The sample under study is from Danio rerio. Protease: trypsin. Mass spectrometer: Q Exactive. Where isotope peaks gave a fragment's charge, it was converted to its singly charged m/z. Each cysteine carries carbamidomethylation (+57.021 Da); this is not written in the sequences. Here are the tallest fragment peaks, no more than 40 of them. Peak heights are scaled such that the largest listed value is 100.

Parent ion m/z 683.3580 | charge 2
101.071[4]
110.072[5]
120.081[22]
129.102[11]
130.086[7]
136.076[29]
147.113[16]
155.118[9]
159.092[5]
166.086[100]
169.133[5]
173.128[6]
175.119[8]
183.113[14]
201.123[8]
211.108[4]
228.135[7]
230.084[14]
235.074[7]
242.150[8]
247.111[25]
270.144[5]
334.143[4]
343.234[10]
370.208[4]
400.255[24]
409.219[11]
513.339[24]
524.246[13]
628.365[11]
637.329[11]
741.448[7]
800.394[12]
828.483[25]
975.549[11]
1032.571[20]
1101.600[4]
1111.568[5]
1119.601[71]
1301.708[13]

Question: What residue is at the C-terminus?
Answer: The residue is lysine (K).

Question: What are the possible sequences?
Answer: VM(ox)SGFSLDLGPVK (confident, 99%)

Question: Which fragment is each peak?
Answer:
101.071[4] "none"
110.072[5] "none"
120.081[22] "immonium F"
129.102[11] "y1-H2O"
130.086[7] "y1-NH3"
136.076[29] "none"
147.113[16] "y1"
155.118[9] "none"
159.092[5] "none"
166.086[100] "none"
169.133[5] "none"
173.128[6] "SL-CO internal"
175.119[8] "none"
183.113[14] "b2-CH4SO"
201.123[8] "SL internal"
211.108[4] "none"
228.135[7] "none"
230.084[14] "none"
235.074[7] "M(ox)S internal"
242.150[8] "none"
247.111[25] "b2"
270.144[5] "b3-CH4SO"
334.143[4] "b3"
343.234[10] "y3"
370.208[4] "none"
400.255[24] "y4"
409.219[11] "none"
513.339[24] "y5"
524.246[13] "none"
628.365[11] "y6"
637.329[11] "none"
741.448[7] "y7"
800.394[12] "none"
828.483[25] "y8"
975.549[11] "y9"
1032.571[20] "y10"
1101.600[4] "y11-H2O"
1111.568[5] "none"
1119.601[71] "y11"
1301.708[13] "none"

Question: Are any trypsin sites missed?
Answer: No, none.